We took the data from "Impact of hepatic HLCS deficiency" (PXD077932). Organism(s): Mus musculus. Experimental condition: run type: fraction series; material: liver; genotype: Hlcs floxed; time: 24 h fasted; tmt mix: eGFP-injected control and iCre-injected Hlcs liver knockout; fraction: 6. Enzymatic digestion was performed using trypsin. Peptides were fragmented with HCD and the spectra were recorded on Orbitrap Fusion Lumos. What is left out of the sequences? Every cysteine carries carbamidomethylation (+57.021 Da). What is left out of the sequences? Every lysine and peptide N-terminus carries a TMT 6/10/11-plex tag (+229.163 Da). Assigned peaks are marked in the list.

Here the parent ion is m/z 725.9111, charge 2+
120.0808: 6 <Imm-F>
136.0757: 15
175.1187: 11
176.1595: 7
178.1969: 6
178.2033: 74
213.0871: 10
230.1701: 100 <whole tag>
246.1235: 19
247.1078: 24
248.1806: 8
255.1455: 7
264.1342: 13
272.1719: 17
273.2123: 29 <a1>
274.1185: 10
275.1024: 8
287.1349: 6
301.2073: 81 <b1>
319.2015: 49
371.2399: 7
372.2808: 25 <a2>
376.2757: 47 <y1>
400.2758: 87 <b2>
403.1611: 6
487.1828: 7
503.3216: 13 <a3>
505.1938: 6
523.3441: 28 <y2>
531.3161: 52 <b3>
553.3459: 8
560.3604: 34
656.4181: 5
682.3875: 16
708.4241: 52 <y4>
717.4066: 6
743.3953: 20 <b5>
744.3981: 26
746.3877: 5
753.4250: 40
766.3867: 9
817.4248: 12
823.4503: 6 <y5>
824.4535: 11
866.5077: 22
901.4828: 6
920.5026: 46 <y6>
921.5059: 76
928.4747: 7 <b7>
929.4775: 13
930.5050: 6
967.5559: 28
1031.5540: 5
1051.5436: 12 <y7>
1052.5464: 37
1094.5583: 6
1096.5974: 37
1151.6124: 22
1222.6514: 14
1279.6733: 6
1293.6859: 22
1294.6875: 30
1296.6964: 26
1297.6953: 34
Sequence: AVMPDGQFK, confident, 99%
Calculated monoisotopic mass: 1449.8056 Da | Precursor mass error: +1.4 ppm | Matched intensity: 41% | Backbone bonds with an ion: 7 of 8 | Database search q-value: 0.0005 | Protein match: Peroxiredoxin-1 (Prdx1, P35700) | Position in protein: 19-27 | Taxon: Mus musculus | Residues the ladder does not order: G6-Q7